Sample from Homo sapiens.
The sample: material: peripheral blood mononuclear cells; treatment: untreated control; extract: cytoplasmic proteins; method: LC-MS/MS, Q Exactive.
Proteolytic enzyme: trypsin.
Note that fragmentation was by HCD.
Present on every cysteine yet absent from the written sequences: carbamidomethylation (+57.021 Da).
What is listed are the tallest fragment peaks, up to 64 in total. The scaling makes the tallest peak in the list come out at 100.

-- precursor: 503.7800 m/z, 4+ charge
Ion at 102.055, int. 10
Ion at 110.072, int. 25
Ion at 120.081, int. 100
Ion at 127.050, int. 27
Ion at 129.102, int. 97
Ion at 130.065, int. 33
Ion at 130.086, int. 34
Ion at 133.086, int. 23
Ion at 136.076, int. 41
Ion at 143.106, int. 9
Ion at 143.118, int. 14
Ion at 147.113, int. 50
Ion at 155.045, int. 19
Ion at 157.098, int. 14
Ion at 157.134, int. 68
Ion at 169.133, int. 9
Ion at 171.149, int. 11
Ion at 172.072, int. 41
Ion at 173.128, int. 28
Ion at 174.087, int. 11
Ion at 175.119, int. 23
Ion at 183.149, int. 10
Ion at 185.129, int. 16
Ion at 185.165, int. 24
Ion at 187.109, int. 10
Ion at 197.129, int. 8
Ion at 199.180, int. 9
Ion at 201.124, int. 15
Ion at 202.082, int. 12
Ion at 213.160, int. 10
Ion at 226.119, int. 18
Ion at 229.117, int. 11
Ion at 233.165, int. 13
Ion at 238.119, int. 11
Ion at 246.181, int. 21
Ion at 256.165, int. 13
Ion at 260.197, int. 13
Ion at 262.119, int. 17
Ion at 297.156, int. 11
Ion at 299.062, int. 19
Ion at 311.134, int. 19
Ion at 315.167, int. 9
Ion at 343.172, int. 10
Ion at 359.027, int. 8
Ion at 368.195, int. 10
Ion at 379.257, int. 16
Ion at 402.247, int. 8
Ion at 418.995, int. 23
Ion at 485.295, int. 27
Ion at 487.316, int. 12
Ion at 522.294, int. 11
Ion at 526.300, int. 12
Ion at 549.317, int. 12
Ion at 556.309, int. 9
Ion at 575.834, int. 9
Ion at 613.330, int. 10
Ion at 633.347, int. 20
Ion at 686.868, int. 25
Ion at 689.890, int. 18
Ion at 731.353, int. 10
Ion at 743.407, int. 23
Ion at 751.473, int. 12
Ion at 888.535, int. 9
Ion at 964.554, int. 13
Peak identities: Imm-E (102.055); Imm-F (120.081); y1-H2O (129.102); y1-NH3 (130.086); y1 (147.113); b2-NH3 (155.045); b2 (172.072); y2 (246.181); VGV internal (256.165); GKE-H2O internal (297.156); b4-NH3 (311.134); GKE internal (315.167); y4 (522.294); b6 (526.300); y9²⁺ (556.309); y10²⁺ (613.330); y11²⁺ (686.868); y12²⁺ (743.407); y8 (964.554)
Putative peptide: GNVGVVLFNFGKEKFEVK isolated at M+1
Reliability: probable
Mods: none
Bonds covered: 9 of 17
From protein: Deoxyuridine 5'-triphosphate nucleotidohydrolase, mitochondrial (DUT, P33316)
Position in protein: 195-212
Stretches of unproven order: G1-N2, V3-V6, G11-K14, F15-E16